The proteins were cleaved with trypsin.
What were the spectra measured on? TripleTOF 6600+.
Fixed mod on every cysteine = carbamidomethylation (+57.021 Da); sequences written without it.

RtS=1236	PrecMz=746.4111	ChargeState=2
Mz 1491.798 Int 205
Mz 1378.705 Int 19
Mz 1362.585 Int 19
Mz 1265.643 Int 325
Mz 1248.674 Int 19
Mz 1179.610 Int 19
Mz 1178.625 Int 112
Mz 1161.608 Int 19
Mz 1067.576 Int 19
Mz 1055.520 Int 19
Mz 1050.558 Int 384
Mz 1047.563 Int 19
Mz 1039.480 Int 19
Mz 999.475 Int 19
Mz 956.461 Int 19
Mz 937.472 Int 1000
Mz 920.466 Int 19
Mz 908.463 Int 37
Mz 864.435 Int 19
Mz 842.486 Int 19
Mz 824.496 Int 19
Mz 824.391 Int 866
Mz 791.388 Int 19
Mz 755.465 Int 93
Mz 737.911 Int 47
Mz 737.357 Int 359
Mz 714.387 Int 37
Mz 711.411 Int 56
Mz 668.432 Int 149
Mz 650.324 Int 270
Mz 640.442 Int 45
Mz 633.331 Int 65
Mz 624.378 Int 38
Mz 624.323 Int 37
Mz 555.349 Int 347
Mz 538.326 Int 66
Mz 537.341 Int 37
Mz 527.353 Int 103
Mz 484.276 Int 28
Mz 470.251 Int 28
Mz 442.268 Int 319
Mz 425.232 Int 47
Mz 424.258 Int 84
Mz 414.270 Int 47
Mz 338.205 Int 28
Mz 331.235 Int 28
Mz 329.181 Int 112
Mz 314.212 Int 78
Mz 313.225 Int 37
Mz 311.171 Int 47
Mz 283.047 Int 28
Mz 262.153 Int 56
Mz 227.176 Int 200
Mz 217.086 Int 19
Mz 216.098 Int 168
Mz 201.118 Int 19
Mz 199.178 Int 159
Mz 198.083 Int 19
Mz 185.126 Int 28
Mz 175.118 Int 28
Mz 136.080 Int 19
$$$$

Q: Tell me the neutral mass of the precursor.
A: Evaluating 2 × (m/z − 1.00728) gives 1490.808 Da.

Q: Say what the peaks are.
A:
y1 175.118
a2 199.178
internal SQ 216.098
b2 227.176
y2 262.153
internal LSQ-H2O 311.171
b3 314.212
internal LSQ 329.181
a4 414.270
b4-H2O 424.258
b4 442.268
a5 527.353
b5-H2O 537.341
b5-NH3 538.326
b5 555.349
y11-H2O^2 624.323
y11^2 633.331
a6 640.442
y5 650.324
b6 668.432
y6 737.357
b7 755.465
y7 824.391
b8-H2O 824.496
b8 842.486
y8 937.472
y9 1050.558
y10 1178.625
y11 1265.643

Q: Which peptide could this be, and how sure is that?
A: ILSQIISSPQYSR (very strong, 99%)